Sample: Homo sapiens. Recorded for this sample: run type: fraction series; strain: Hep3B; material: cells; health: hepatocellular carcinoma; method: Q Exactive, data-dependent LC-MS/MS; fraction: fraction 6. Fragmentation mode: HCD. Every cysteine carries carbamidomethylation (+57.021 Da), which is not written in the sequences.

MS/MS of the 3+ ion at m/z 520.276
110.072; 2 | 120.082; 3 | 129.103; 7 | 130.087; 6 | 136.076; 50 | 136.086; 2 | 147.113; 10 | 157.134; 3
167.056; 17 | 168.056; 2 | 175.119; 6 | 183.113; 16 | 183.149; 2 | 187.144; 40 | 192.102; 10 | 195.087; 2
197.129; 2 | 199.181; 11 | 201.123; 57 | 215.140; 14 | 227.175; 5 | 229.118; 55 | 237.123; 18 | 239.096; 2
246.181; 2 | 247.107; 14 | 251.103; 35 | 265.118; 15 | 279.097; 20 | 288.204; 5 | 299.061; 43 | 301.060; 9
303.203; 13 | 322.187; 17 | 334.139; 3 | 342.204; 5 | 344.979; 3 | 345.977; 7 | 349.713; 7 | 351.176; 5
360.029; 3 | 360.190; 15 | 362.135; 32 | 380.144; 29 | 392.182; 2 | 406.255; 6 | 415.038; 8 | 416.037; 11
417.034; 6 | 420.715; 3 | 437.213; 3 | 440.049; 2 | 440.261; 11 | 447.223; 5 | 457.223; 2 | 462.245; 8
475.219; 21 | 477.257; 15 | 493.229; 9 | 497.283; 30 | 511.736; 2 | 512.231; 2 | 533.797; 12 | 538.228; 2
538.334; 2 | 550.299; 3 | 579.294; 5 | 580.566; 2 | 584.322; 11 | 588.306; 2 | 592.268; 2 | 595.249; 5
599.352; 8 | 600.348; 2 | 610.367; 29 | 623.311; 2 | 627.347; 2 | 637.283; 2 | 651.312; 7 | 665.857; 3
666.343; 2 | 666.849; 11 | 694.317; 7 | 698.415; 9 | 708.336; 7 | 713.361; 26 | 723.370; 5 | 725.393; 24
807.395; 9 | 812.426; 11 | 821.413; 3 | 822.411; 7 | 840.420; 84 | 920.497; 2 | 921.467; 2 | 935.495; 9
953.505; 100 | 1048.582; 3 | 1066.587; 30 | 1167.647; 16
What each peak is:
147.11,y1 +K
246.18,y2 +V
303.20,y3 +G
440.26,y4 +H
497.28,y5 +G
610.37,y6 +I
725.39,y7 +D
840.42,y8 +D
420.72,y8²⁺
953.51,y9 +L
477.26,y9²⁺
1066.59,y10 +I
533.80,y10²⁺
1167.65,y11 +T
584.32,y11²⁺
665.86,y12²⁺ +Y
723.37,y13²⁺ +D
229.12,b2 +ID
392.18,b3 +Y
493.23,b4 +T
129.10,y1-H2O
130.09,y1-NH3
822.41,y8-H2O
935.50,y9-H2O
1048.58,y10-H2O
475.22,b4-H2O
588.31,b5-H2O
201.12,a2
187.14,internal-TI-CO
195.09,internal-GH
197.13,internal-TI-H2O
199.18,internal-IL-CO
215.14,internal-TI
227.18,internal-IL
237.12,internal-YT-CO
247.11,internal-YT-H2O
251.10,internal-DY-CO
265.12,internal-YT
279.10,internal-DY
342.20,internal-ILD
351.18,internal-GHGV
362.14,internal-DYT-H2O
380.14,internal-DYT
110.07,imm. H
136.08,imm. Y
Peptide: IDYTILDDIGHGVK
Confidence: 0.99
PTMs: none; Monoisotopic mass: 1557.8039 Da; Organism: Homo sapiens; Precursor neutral mass: 1557.806 Da; Residues whose order the peaks leave open: none